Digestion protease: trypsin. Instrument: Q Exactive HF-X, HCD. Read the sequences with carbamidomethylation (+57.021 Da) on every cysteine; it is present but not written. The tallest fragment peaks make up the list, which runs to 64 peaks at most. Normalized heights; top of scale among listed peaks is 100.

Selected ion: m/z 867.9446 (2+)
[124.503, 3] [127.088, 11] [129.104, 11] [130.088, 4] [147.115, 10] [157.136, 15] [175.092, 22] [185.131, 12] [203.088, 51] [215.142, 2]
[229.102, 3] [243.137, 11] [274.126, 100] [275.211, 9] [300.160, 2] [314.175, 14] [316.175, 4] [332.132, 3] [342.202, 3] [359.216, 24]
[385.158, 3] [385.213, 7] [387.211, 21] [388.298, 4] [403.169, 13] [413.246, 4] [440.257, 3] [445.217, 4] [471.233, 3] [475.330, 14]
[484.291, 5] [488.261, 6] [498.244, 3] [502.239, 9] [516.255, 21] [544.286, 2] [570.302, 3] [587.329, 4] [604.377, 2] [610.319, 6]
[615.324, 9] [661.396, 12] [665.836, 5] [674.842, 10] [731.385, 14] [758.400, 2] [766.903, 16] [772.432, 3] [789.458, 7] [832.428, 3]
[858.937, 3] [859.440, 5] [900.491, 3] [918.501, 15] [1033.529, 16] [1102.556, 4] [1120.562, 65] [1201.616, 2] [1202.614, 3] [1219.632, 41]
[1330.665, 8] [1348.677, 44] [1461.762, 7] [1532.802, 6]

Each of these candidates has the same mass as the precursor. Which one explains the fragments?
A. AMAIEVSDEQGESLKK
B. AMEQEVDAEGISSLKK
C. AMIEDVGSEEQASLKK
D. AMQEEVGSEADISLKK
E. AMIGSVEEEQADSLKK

Best fit: A
b and y ions matched in the spectrum: 24 for A, 9 for B, 10 for C, 8 for D and 12 for E.

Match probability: 99%
Fragment matches: [(129.104, "y1-H2O"), (130.088, "y1-NH3"), (147.115, "y1"), (157.136, "internal AI-CO"), (175.092, "a2"), (185.131, "internal AI"), (203.088, "b2"), (215.142, "internal IE-CO"), (243.137, "internal IE"), (274.126, "b3"), (275.211, "y2"), (314.175, "internal AIE"), (316.175, "internal MAI"), (359.216, "a4"), (387.211, "b4"), (388.298, "y3"), (413.246, "internal AIEV"), (445.217, "internal MAIE"), (475.330, "y4"), (488.261, "a5"), (498.244, "b5-H2O"), (516.255, "b5"), (587.329, "a6"), (604.377, "y5"), (610.319, "y11(2+)"), (615.324, "b6"), (661.396, "y6"), (665.836, "y12-H2O(2+)"), (674.842, "y12(2+)"), (731.385, "y13(2+)"), (766.903, "y14(2+)"), (772.432, "y7-NH3"), (789.458, "y7"), (832.428, "y15(2+)"), (858.937, "p-H2O(2+)"), (859.440, "p-H2O(2+) isotope"), (900.491, "y8-H2O"), (918.501, "y8"), (1033.529, "y9"), (1102.556, "y10-H2O"), (1120.562, "y10"), (1201.616, "y11-H2O"), (1202.614, "y11-NH3"), (1219.632, "y11"), (1330.665, "y12-H2O"), (1348.677, "y12"), (1461.762, "y13"), (1532.802, "y14")]